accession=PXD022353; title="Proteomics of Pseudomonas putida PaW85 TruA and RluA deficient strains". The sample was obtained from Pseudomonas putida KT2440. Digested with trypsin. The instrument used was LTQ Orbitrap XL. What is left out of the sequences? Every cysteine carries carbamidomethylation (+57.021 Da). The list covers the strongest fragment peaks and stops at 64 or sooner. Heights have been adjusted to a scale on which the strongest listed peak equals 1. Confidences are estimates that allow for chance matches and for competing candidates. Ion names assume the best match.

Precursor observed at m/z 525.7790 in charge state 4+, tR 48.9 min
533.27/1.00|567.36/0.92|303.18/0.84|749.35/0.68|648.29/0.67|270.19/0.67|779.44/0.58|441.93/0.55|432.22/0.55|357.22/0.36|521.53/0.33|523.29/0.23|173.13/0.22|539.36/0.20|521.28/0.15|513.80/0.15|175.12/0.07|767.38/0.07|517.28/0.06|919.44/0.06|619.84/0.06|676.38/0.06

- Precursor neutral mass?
  (m/z − 1.00728) × 4 = 2099.087 Da.

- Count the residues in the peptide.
  18 amino acid residues.

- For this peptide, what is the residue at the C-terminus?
  Arginine, i.e. R.

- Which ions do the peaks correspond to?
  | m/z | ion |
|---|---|
| 173.13 | a2+ |
| 175.12 | y1+ |
| 303.18 | y2+ |
| 357.22 | b3+ |
| 432.22 | y3+ |
| 513.80 | b9-H2O++ |
| 521.28 | precursor-H2O++++ |
| 521.53 | precursor-NH3++++ |
| 523.29 | b14+++ |
| 533.27 | y4+ |
| 539.36 | a5+ |
| 567.36 | b5+ |
| 619.84 | b11++ |
| 648.29 | y5+ |
| 676.38 | b12++ |
| 749.35 | y6+ |
| 767.38 | y13++ |
| 779.44 | b7+ |
| 919.44 | y8+ |

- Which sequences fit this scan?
  1) SLRPLPDKHHGLTDTEQR, very strong, 99%

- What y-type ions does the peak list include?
  y1, y2, y3, y4, y5, y6, y8 and y13.